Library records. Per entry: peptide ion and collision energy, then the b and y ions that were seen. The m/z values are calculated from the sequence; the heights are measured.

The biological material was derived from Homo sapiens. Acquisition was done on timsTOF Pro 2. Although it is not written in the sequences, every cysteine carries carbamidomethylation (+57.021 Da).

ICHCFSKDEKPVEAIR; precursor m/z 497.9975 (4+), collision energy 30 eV
- mz = 342.706, intensity = 72, annotation = y6++
- mz = 411.181, intensity = 75, annotation = b3
- mz = 488.283, intensity = 75, annotation = y4
- mz = 571.212, intensity = 70, annotation = b4
- mz = 587.351, intensity = 38, annotation = y5
- mz = 592.835, intensity = 98, annotation = y10++
- mz = 684.404, intensity = 100, annotation = y6
- mz = 1177.476, intensity = 38, annotation = b9

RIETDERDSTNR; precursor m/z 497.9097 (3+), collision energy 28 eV
- mz = 374.688, intensity = 88, annotation = y6++
- mz = 439.210, intensity = 79, annotation = y7++
- mz = 508.244, intensity = 13, annotation = b8++
- mz = 547.247, intensity = 100, annotation = y9++
- mz = 551.760, intensity = 29, annotation = b9++
- mz = 592.269, intensity = 36, annotation = y5
- mz = 615.310, intensity = 64, annotation = b5
- mz = 659.305, intensity = 77, annotation = b11++
- mz = 668.310, intensity = 68, annotation = y11++
- mz = 744.352, intensity = 45, annotation = b6

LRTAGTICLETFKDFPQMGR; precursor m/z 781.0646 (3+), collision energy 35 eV
- mz = 363.181, intensity = 51, annotation = y3
- mz = 442.277, intensity = 51, annotation = b4
- mz = 489.745, intensity = 66, annotation = y8++
- mz = 491.239, intensity = 35, annotation = y4
- mz = 493.776, intensity = 82, annotation = b9++
- mz = 558.298, intensity = 17, annotation = b10++
- mz = 563.279, intensity = 42, annotation = y9++
- mz = 588.292, intensity = 100, annotation = y5
- mz = 600.346, intensity = 63, annotation = b6
- mz = 608.821, intensity = 77, annotation = b11++
- mz = 613.803, intensity = 15, annotation = y10++
- mz = 713.430, intensity = 60, annotation = b7
- mz = 734.866, intensity = 49, annotation = y12++
- mz = 735.361, intensity = 17, annotation = y6
- mz = 746.403, intensity = 60, annotation = b13++
- mz = 803.917, intensity = 75, annotation = b14++
- mz = 850.388, intensity = 40, annotation = y7
- mz = 871.424, intensity = 86, annotation = y14++
- mz = 873.461, intensity = 54, annotation = b8
- mz = 877.451, intensity = 58, annotation = b15++
- mz = 990.006, intensity = 43, annotation = b17++
- mz = 1115.588, intensity = 17, annotation = b10
- mz = 1125.551, intensity = 15, annotation = y9
- mz = 1216.635, intensity = 34, annotation = b11
- mz = 1226.599, intensity = 18, annotation = y10

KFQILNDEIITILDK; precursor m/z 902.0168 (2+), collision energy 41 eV
- mz = 276.171, intensity = 100, annotation = b2
- mz = 375.224, intensity = 67, annotation = y3
- mz = 404.229, intensity = 32, annotation = b3
- mz = 488.308, intensity = 58, annotation = y4
- mz = 517.313, intensity = 18, annotation = b4
- mz = 589.356, intensity = 62, annotation = y5
- mz = 630.397, intensity = 15, annotation = b5
- mz = 702.440, intensity = 32, annotation = y6
- mz = 744.440, intensity = 14, annotation = b6
- mz = 815.524, intensity = 12, annotation = y7
- mz = 859.467, intensity = 32, annotation = b7
- mz = 944.566, intensity = 16, annotation = y8
- mz = 988.510, intensity = 36, annotation = b8
- mz = 1101.594, intensity = 12, annotation = b9
- mz = 1173.636, intensity = 30, annotation = y10
- mz = 1214.678, intensity = 26, annotation = b10
- mz = 1286.720, intensity = 32, annotation = y11
- mz = 1315.726, intensity = 14, annotation = b11
- mz = 1399.804, intensity = 60, annotation = y12
- mz = 1428.810, intensity = 26, annotation = b12
- mz = 1527.863, intensity = 26, annotation = y13
- mz = 1541.894, intensity = 12, annotation = b13
- mz = 1674.931, intensity = 64, annotation = y14

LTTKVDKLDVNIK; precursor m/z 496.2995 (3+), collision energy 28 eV
- mz = 272.179, intensity = 96, annotation = b5++
- mz = 473.308, intensity = 54, annotation = y4
- mz = 522.308, intensity = 46, annotation = y9++
- mz = 557.329, intensity = 18, annotation = b10++
- mz = 586.356, intensity = 100, annotation = y10++
- mz = 588.335, intensity = 59, annotation = y5
- mz = 636.880, intensity = 89, annotation = y11++
- mz = 786.472, intensity = 18, annotation = b7
- mz = 1043.609, intensity = 50, annotation = y9

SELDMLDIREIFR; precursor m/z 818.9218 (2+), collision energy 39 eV
- mz = 330.166, intensity = 71, annotation = b3
- mz = 435.271, intensity = 53, annotation = y3
- mz = 445.193, intensity = 94, annotation = b4
- mz = 576.233, intensity = 86, annotation = b5
- mz = 720.415, intensity = 90, annotation = y5
- mz = 804.344, intensity = 100, annotation = b7
- mz = 833.499, intensity = 20, annotation = y6
- mz = 948.526, intensity = 78, annotation = y7
- mz = 1307.678, intensity = 20, annotation = y10
- mz = 1462.725, intensity = 24, annotation = b12

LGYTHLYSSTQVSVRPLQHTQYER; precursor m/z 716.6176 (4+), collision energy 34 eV
- mz = 334.176, intensity = 57, annotation = b3
- mz = 348.669, intensity = 32, annotation = y5++
- mz = 417.199, intensity = 29, annotation = y6++
- mz = 467.225, intensity = 33, annotation = y3
- mz = 468.235, intensity = 30, annotation = b8++
- mz = 562.275, intensity = 54, annotation = b10++
- mz = 572.283, intensity = 60, annotation = b5
- mz = 595.283, intensity = 51, annotation = y4
- mz = 626.304, intensity = 13, annotation = b11++
- mz = 664.347, intensity = 66, annotation = y10++
- mz = 675.838, intensity = 26, annotation = b12++
- mz = 685.367, intensity = 36, annotation = b6
- mz = 696.331, intensity = 41, annotation = y5
- mz = 713.881, intensity = 100, annotation = y11++
- mz = 757.397, intensity = 47, annotation = y12++
- mz = 806.931, intensity = 73, annotation = y13++
- mz = 848.430, intensity = 63, annotation = b7
- mz = 870.961, intensity = 33, annotation = y14++
- mz = 921.484, intensity = 65, annotation = y15++
- mz = 965.000, intensity = 23, annotation = y16++
- mz = 1008.516, intensity = 30, annotation = y17++
- mz = 1016.037, intensity = 62, annotation = b18++
- mz = 1022.494, intensity = 57, annotation = b9
- mz = 1074.533, intensity = 24, annotation = y8
- mz = 1084.566, intensity = 12, annotation = b19++
- mz = 1090.048, intensity = 26, annotation = y18++
- mz = 1146.590, intensity = 26, annotation = y19++
- mz = 1215.120, intensity = 12, annotation = y20++
- mz = 1251.600, intensity = 24, annotation = b11

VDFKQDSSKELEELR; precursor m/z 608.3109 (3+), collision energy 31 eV
- mz = 288.203, intensity = 29, annotation = y2
- mz = 417.246, intensity = 78, annotation = y3
- mz = 458.759, intensity = 75, annotation = y7++
- mz = 502.275, intensity = 90, annotation = y8++
- mz = 545.791, intensity = 81, annotation = y9++
- mz = 546.288, intensity = 58, annotation = y4
- mz = 582.780, intensity = 14, annotation = b10++
- mz = 603.304, intensity = 73, annotation = y10++
- mz = 639.322, intensity = 69, annotation = b11++
- mz = 659.372, intensity = 93, annotation = y5
- mz = 667.333, intensity = 67, annotation = y11++
- mz = 703.844, intensity = 14, annotation = b12++
- mz = 731.381, intensity = 66, annotation = y12++
- mz = 733.352, intensity = 30, annotation = b6
- mz = 768.365, intensity = 14, annotation = b13++
- mz = 788.415, intensity = 33, annotation = y6
- mz = 804.915, intensity = 100, annotation = y13++
- mz = 820.384, intensity = 60, annotation = b7
- mz = 862.429, intensity = 96, annotation = y14++
- mz = 916.510, intensity = 27, annotation = y7
- mz = 1003.542, intensity = 70, annotation = y8
- mz = 1090.574, intensity = 79, annotation = y9
- mz = 1205.601, intensity = 16, annotation = y10
- mz = 1333.659, intensity = 38, annotation = y11

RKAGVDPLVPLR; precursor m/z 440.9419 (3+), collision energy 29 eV
- mz = 242.666, intensity = 50, annotation = y4++
- mz = 288.203, intensity = 91, annotation = y2
- mz = 362.709, intensity = 57, annotation = b7++
- mz = 385.256, intensity = 100, annotation = y3
- mz = 413.262, intensity = 50, annotation = b4
- mz = 419.251, intensity = 39, annotation = b8++
- mz = 483.293, intensity = 52, annotation = y9++
- mz = 484.324, intensity = 47, annotation = y4
- mz = 512.330, intensity = 21, annotation = b5
- mz = 597.408, intensity = 66, annotation = y5
- mz = 627.357, intensity = 76, annotation = b6
- mz = 694.461, intensity = 49, annotation = y6
- mz = 724.410, intensity = 39, annotation = b7
- mz = 809.488, intensity = 46, annotation = y7
- mz = 837.494, intensity = 10, annotation = b8

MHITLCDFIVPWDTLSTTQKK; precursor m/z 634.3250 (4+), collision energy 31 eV
- mz = 269.107, intensity = 33, annotation = b2
- mz = 382.191, intensity = 33, annotation = b3
- mz = 403.266, intensity = 25, annotation = y3
- mz = 436.194, intensity = 49, annotation = b7++
- mz = 483.238, intensity = 15, annotation = b4
- mz = 504.314, intensity = 7, annotation = y4
- mz = 596.323, intensity = 25, annotation = b5
- mz = 604.320, intensity = 27, annotation = y10++
- mz = 605.362, intensity = 7, annotation = y5
- mz = 652.846, intensity = 100, annotation = y11++
- mz = 692.394, intensity = 34, annotation = y6
- mz = 702.380, intensity = 54, annotation = y12++
- mz = 756.353, intensity = 16, annotation = b6
- mz = 805.478, intensity = 33, annotation = y7
- mz = 871.380, intensity = 13, annotation = b7
- mz = 906.525, intensity = 6, annotation = y8
- mz = 1018.448, intensity = 22, annotation = b8
- mz = 1021.552, intensity = 42, annotation = y9
- mz = 1131.533, intensity = 6, annotation = b9
- mz = 1207.632, intensity = 6, annotation = y10
- mz = 1304.684, intensity = 35, annotation = y11

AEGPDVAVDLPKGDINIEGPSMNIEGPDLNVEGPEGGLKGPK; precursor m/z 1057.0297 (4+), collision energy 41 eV
- mz = 301.187, intensity = 19, annotation = y3
- mz = 470.188, intensity = 21, annotation = b5
- mz = 470.267, intensity = 49, annotation = y10++
- mz = 534.788, intensity = 32, annotation = y11++
- mz = 569.257, intensity = 83, annotation = b6
- mz = 640.294, intensity = 77, annotation = b7
- mz = 697.886, intensity = 47, annotation = y14++
- mz = 739.362, intensity = 23, annotation = b8
- mz = 739.380, intensity = 51, annotation = b15++
- mz = 803.925, intensity = 100, annotation = y16++
- mz = 896.957, intensity = 42, annotation = y18++
- mz = 917.465, intensity = 74, annotation = b18++
- mz = 939.526, intensity = 23, annotation = y10
- mz = 967.473, intensity = 42, annotation = b10
- mz = 1010.521, intensity = 42, annotation = y20++
- mz = 1068.568, intensity = 23, annotation = y11
- mz = 1168.084, intensity = 72, annotation = y23++
- mz = 1196.594, intensity = 19, annotation = y24++
- mz = 1249.642, intensity = 40, annotation = b13
- mz = 1261.116, intensity = 87, annotation = y25++
- mz = 1374.679, intensity = 42, annotation = y27++

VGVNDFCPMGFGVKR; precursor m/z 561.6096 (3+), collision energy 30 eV
- mz = 256.166, intensity = 26, annotation = b3
- mz = 303.214, intensity = 44, annotation = y2
- mz = 397.721, intensity = 89, annotation = y7++
- mz = 446.247, intensity = 78, annotation = y8++
- mz = 459.304, intensity = 100, annotation = y4
- mz = 485.235, intensity = 34, annotation = b5
- mz = 526.262, intensity = 21, annotation = y9++
- mz = 606.372, intensity = 46, annotation = y5
- mz = 632.304, intensity = 45, annotation = b6
- mz = 663.394, intensity = 24, annotation = y6
- mz = 794.434, intensity = 31, annotation = y7
- mz = 891.487, intensity = 40, annotation = y8
- mz = 1051.518, intensity = 11, annotation = y9

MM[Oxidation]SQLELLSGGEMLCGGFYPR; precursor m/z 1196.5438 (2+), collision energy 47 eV
- mz = 272.172, intensity = 100, annotation = y2
- mz = 435.235, intensity = 54, annotation = y3
- mz = 494.174, intensity = 44, annotation = b4
- mz = 582.303, intensity = 15, annotation = y4
- mz = 607.258, intensity = 29, annotation = b5
- mz = 696.346, intensity = 56, annotation = y6
- mz = 736.300, intensity = 14, annotation = b6
- mz = 849.384, intensity = 97, annotation = b7
- mz = 856.377, intensity = 32, annotation = y7
- mz = 962.469, intensity = 36, annotation = b8
- mz = 969.461, intensity = 67, annotation = y8
- mz = 1049.501, intensity = 53, annotation = b9
- mz = 1100.502, intensity = 15, annotation = y9
- mz = 1106.522, intensity = 55, annotation = b10
- mz = 1163.543, intensity = 36, annotation = b11
- mz = 1286.566, intensity = 32, annotation = y11
- mz = 1292.586, intensity = 31, annotation = b12
- mz = 1343.587, intensity = 28, annotation = y12
- mz = 1423.627, intensity = 13, annotation = b13
- mz = 1430.619, intensity = 26, annotation = y13
- mz = 1536.711, intensity = 27, annotation = b14
- mz = 1543.703, intensity = 32, annotation = y14
- mz = 1656.787, intensity = 45, annotation = y15

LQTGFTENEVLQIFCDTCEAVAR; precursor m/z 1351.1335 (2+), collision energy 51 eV
- mz = 416.262, intensity = 62, annotation = y4
- mz = 545.304, intensity = 20, annotation = y5
- mz = 547.287, intensity = 70, annotation = b5
- mz = 648.335, intensity = 20, annotation = b6
- mz = 806.383, intensity = 20, annotation = y7
- mz = 891.421, intensity = 55, annotation = b8
- mz = 921.409, intensity = 52, annotation = y8
- mz = 1020.463, intensity = 41, annotation = b9
- mz = 1119.532, intensity = 20, annotation = b10
- mz = 1228.509, intensity = 100, annotation = y10
- mz = 1232.616, intensity = 18, annotation = b11
- mz = 1341.593, intensity = 25, annotation = y11
- mz = 1360.674, intensity = 36, annotation = b12
- mz = 1473.758, intensity = 41, annotation = b13
- mz = 1582.735, intensity = 18, annotation = y13
- mz = 1620.827, intensity = 70, annotation = b14